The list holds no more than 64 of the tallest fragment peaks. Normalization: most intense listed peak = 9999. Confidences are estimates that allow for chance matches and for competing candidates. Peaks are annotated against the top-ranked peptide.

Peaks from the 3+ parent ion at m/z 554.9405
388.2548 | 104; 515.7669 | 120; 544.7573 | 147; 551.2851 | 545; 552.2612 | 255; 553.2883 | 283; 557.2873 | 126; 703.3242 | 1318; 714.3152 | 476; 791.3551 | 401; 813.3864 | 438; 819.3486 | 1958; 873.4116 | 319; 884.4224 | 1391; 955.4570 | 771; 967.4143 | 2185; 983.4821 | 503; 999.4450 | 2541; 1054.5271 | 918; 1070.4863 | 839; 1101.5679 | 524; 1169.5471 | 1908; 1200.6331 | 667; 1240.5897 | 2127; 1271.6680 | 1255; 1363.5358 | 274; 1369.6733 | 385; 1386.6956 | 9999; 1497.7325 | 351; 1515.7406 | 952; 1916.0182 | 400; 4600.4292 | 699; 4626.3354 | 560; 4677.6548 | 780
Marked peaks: y(4) 388.2548 | y(10)²⁺ 515.7669 | y(11) 1101.5679 | y(11)²⁺ 551.2851 | y(12) 1200.6331 | y(13) 1271.6680 | y(14) 1386.6956 | y(15) 1515.7406 | y(14)-NH3 1369.6733 | y(15)-H2O 1497.7325
Ranking:
1. FEDAVAAGNREDAVAK (probable, 90%)
Calculated mass: 1661.8009 Da
Mass error: -0.7 ppm
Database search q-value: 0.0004
From protein: Small ribosomal subunit protein bS20 (rpsT, Q182G1)
Residues whose order the peaks leave open: A7-D12, A13-K16

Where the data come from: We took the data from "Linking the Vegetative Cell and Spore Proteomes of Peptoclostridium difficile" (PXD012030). Taxon: Clostridioides difficile 630. Sample details: strain: 630; method: 15N metabolic labelling; ZIC-HILIC fractionation; nanoLC FT-ICR MS/MS. Enzymatic digestion was performed using trypsin.